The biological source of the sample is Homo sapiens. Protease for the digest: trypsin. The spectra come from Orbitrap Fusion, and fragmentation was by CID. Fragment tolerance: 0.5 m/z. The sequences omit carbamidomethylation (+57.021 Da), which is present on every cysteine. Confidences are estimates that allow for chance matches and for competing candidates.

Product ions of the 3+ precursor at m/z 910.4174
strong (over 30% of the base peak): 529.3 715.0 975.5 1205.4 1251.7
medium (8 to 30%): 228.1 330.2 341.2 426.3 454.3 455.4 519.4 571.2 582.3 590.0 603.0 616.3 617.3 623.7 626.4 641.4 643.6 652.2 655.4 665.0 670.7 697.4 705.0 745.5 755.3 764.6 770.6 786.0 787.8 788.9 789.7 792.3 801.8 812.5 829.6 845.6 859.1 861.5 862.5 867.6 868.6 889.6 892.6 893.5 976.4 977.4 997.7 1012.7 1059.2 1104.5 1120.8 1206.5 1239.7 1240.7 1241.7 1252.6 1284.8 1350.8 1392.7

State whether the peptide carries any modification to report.
Nope.

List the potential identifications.
VQLLGADGLEQDVGETEDDESPEQR - 99%

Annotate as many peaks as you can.
b2: 228.1
b3: 341.2
b4: 454.3
y4: 529.3
b6: 582.3
y5: 616.3
b7: 697.4
y15++ or b9: 867.6
y8: 975.5
y8 isotope: 976.4
y9: 1104.5
y10: 1205.4
y10 isotope: 1206.5
b12: 1239.7
y23++: 1251.7

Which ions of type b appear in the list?
b2, b3, b4, b6, b7 and b12.